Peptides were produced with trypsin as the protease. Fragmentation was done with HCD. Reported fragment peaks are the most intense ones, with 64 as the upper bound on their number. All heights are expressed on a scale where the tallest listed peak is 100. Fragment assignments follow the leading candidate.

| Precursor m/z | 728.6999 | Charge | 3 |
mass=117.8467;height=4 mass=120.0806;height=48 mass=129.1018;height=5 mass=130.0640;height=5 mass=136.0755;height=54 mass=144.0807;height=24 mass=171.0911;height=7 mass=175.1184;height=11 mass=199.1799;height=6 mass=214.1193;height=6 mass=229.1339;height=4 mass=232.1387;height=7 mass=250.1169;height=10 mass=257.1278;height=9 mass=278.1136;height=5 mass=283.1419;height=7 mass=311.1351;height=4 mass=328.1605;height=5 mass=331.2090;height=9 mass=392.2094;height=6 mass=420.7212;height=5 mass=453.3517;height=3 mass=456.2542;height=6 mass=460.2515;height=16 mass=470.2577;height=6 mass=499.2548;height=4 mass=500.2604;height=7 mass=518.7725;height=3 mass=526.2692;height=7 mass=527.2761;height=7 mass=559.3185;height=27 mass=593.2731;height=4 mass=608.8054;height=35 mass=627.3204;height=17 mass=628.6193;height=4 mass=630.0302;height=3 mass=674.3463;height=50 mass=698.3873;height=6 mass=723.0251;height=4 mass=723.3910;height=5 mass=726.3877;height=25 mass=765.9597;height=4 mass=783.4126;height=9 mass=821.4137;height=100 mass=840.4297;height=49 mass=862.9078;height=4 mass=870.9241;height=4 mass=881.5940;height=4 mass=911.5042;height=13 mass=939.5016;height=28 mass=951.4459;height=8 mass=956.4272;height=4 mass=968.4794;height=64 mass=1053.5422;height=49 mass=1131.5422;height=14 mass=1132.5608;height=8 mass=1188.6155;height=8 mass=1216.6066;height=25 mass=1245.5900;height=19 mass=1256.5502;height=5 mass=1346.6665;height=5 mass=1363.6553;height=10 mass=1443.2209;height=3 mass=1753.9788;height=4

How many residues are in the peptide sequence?
It has 19 residues.

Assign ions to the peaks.
120.08 is immonium F, 136.08 is immonium Y, 175.12 is y1, 214.12 is internal-VN, 232.14 is y2, 250.12 is internal-NY-CO, 278.11 is internal-NY, 328.16 is internal-GGVN, 331.21 is y3, 392.21 is b7 2+, 420.72 is b8 2+, 460.25 is y4, 470.26 is b9 2+, 526.27 is b4, 527.28 is b10 2+, 559.32 is y5, 608.81 is b11 2+, 627.32 is b5, 674.35 is y6, 723.03 is prec-NH3 3+, 726.39 is b6, 783.41 is b7, 821.41 is y7, 840.43 is b8, 911.50 is a9, 939.50 is b9, 951.45 is y8-NH3, 968.48 is y8, 1053.54 is b10, 1131.54 is y9, 1188.62 is a11, 1216.61 is b11, 1245.59 is y10

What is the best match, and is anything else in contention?
[Acetyl]-ARQQTVGGVNYFFDVEVGR [99%]